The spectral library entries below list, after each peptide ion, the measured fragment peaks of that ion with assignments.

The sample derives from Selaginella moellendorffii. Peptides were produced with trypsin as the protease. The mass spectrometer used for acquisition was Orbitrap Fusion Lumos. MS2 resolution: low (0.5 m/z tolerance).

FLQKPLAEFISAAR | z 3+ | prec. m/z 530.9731
<peaks>
404.37 | 1000 "y(4)"
641.98 | 823
522.28 | 684
799.70 | 672
665.88 | 662 "y(12)++"
521.49 | 643
666.59 | 536
594.58 | 532 "b(10)++"
513.39 | 520
476.61 | 494
664.70 | 472 "b(12)-H2O++ or y(6)"
518.61 | 461
522.96 | 414
512.43 | 407
517.41 | 361 "y(5) or b(4)"
657.40 | 331
464.64 | 264 "b(8)++"
563.46 | 256
501.06 | 253
500.04 | 249
515.47 | 247
642.64 | 245
509.01 | 244
621.74 | 240
927.81 | 220
602.27 | 219 "y(11)++"
686.57 | 213
519.48 | 205
928.77 | 205
477.43 | 204
681.76 | 203
511.54 | 201
833.76 | 198
451.55 | 197
405.19 | 197 "y(4) iso1"
595.65 | 193
589.61 | 186
673.24 | 183
696.56 | 182
580.67 | 182
510.09 | 181
542.53 | 178
798.83 | 177
571.51 | 173
233.28 | 168 "a(2)"
478.49 | 167
800.75 | 165
674.78 | 162
496.37 | 161
498.54 | 160
703.48 | 157
613.81 | 153
548.64 | 151
261.27 | 146 "b(2)"
585.93 | 143
228.28 | 143 "y(2)-H2O"
520.37 | 142
567.64 | 139
541.53 | 133
639.67 | 133
490.27 | 132
361.30 | 131 "a(3)"
524.31 | 131
1074.85 | 131 "y(10) or b(9)"
</peaks>
Conf.: 99%

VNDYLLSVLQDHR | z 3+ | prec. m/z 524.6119
<peaks>
680.16 | 1000 "y(11)++"
737.30 | 648 "y(12)++"
622.66 | 318 "y(10)++"
541.04 | 299 "y(9)++"
681.10 | 222
728.59 | 219
515.59 | 173
484.58 | 170 "y(8)++"
513.34 | 168
738.13 | 148
507.33 | 138
459.06 | 127
467.80 | 85
729.69 | 82
648.92 | 76
447.52 | 74
506.36 | 68
427.68 | 67
503.56 | 62
746.46 | 61
623.57 | 56
719.87 | 54
588.44 | 52
518.38 | 49
475.47 | 48
345.24 | 44
516.56 | 43
329.13 | 41 "b(3)"
916.82 | 38
514.53 | 38
612.17 | 36
508.29 | 35
454.33 | 34
542.22 | 33
555.67 | 32
664.63 | 31
363.35 | 31
736.43 | 30
668.50 | 29
883.71 | 29
436.58 | 29
448.42 | 28
509.35 | 28
849.63 | 28
665.53 | 28
455.28 | 28
624.33 | 28
745.49 | 27
837.69 | 26
549.31 | 26
473.26 | 26
848.89 | 26
634.45 | 26
593.14 | 25
722.75 | 25
419.11 | 25
428.58 | 25
691.53 | 24
491.44 | 24
445.49 | 24
688.47 | 24
519.20 | 24
313.26 | 24
302.35 | 24
</peaks>
Conf.: 99%